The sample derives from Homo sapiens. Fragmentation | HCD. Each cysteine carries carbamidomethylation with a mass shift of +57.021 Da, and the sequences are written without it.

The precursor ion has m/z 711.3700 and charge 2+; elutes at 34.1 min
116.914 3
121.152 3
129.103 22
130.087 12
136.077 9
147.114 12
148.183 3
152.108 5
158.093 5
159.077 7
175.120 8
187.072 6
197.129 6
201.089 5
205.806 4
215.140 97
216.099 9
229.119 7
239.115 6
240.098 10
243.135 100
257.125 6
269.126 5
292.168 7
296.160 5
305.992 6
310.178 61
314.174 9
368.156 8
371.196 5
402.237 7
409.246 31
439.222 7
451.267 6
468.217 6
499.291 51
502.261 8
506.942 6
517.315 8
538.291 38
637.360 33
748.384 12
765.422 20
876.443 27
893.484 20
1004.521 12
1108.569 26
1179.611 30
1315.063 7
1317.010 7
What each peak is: y(1) +K = 147.114, y(2) +Y = 310.178, y(3) +V = 409.246, y(4) +E = 538.291, y(5) +V = 637.360, y(6) +Q = 765.422, y(7) +Q = 893.484, y(9) +SQ = 1108.569, y(10) +A = 1179.611, b(2) +LE = 243.135, b(3) +A = 314.174, y(1)-H2O = 129.103, y(1)-NH3 = 130.087, y(2)-H2O = 292.168, y(6)-NH3 = 748.384, y(7)-NH3 = 876.443, y(8)-NH3 = 1004.521, y(8)-H2O++ = 502.261, b(3)-H2O = 296.160, a(2) = 215.140, int AS = 159.077, int EA = 201.089, int SQ = 216.099, int VE = 229.119, int QQ = 257.125, immonium Y = 136.077
Best hit: LEASQQQVEVYK
Assignment confidence: 99%
Runners-up: -
Mods: none | Molecular formula: C62H100N16O22 | Precursor mass error: +4.0 ppm | Intensity explained: 77% | Protein match: GRIP and coiled-coil domain-containing protein 2 (GCC2, Q8IWJ2) | Protein positions: 1253-1264 | Stretches of unproven order: L1-E2, S4-Q5